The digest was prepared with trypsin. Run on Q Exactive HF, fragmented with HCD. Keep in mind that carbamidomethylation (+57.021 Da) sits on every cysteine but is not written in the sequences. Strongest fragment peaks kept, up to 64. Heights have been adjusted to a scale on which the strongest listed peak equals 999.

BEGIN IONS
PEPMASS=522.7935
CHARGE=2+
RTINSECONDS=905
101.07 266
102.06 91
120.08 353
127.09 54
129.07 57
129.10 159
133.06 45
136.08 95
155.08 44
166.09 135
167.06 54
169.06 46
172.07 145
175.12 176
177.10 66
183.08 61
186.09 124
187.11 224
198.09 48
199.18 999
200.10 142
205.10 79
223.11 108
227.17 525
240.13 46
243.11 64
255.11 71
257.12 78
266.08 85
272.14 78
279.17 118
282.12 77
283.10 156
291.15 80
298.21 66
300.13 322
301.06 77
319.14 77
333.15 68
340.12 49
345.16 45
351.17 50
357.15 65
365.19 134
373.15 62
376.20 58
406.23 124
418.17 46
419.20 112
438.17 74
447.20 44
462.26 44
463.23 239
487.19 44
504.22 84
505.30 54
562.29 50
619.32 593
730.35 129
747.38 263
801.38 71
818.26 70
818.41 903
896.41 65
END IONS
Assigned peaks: 175.12 is y1 +R, 376.20 is y3 +SN, 463.23 is y4 +S, 562.29 is y5 +V, 619.32 is y6 +G, 747.38 is y7 +Q, 818.41 is y8 +A, 227.17 is b2 +LI, 298.21 is b3 +A, 272.14 is y2-NH3, 730.35 is y7-NH3, 365.19 is y7-H2O 2+, 199.18 is a2, 186.09 is int QG, 187.11 is int VS, 200.10 is int AQ, 257.12 is int AQG, 101.07 is imm. Q
Putative peptide: LIAQGVSSNR
How sure: confident, 99%
Modified residues: none | Mass error: +0.1 ppm | Cleavages seen: 7 of 9 | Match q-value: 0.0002 | Measured neutral mass: 1043.572 Da | Specificity: one end was not made by the enzyme